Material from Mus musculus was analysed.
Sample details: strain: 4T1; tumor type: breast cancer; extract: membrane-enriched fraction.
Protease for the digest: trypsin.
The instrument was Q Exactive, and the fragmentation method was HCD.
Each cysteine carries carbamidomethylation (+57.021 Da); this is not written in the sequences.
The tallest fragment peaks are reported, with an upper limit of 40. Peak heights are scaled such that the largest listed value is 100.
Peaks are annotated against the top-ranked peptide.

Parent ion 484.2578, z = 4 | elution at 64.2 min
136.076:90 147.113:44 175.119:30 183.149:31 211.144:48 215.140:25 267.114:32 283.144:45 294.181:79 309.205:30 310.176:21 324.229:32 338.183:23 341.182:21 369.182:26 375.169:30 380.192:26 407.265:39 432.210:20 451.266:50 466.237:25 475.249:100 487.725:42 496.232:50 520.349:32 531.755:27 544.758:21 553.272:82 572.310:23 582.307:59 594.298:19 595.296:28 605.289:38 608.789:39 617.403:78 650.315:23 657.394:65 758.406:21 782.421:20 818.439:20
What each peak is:
mz,ion
147.113,y1 +K
294.181,y2 +F
407.265,y3 +I
520.349,y4 +L
617.403,y5 +P
309.205,y5^2
380.192,b3 +LEH
496.232,b8^2
544.758,b9^2 +P
608.789,b10^2 +Q
487.725,b8-NH3^2
215.140,a2
324.229,internal PLI
466.237,internal PRDP
594.298,internal PRDPQ
Best hit: LEHENPRDPQTPLIFK
How sure: very strong, 99%
Runners-up: none
PTMs: none
Chemical formula: C87H136N24O26
Error: -1.9 ppm
Cleavages seen: 9 of 15
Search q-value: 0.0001
Species: Mus musculus
Observed mass: 1933.002 Da
Residues whose order the peaks leave open: L1-H3, E4-D8